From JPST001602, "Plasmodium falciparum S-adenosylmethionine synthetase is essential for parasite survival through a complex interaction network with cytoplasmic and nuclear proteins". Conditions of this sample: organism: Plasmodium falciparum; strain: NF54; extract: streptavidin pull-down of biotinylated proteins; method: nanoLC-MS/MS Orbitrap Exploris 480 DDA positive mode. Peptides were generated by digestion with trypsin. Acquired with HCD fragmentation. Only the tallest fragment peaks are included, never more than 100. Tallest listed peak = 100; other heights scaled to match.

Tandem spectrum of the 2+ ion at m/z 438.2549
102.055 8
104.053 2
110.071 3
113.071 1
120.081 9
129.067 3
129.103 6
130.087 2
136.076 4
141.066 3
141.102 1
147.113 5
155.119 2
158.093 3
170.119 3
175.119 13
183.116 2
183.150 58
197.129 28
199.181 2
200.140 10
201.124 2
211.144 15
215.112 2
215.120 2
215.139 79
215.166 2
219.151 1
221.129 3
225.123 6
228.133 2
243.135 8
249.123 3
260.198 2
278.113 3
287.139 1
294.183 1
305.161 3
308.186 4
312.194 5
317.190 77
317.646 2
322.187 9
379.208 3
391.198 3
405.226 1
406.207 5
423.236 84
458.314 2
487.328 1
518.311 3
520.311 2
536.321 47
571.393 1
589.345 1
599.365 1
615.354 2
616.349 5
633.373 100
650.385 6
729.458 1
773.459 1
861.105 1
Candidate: ELPITFR
Confidence: firm, 99%
Chemical formula: C41H66N10O11
Calculated monoisotopic mass: 874.4913 Da
Mass error: +4.6 ppm
Intensity explained: 81%
Bonds covered: 5 of 6
Ions assigned: 633.373 y5; 423.236 y3; 215.139 a2; 317.190 y5²⁺; 183.150 internal-LP-CO; 536.321 y4; 211.144 internal-LP; 175.119 y1; 322.187 y2; 120.081 imm. F; 243.135 b2; 102.055 a1; 225.123 b2-H2O; 616.349 y5-NH3; 312.194 a3; 406.207 y3-NH3; 308.186 y5-H2O²⁺; 249.123 internal-TF; 518.311 y4-H2O; 221.129 internal-TF-CO; 305.161 y2-NH3; 158.093 y1-NH3; 405.226 y3-H2O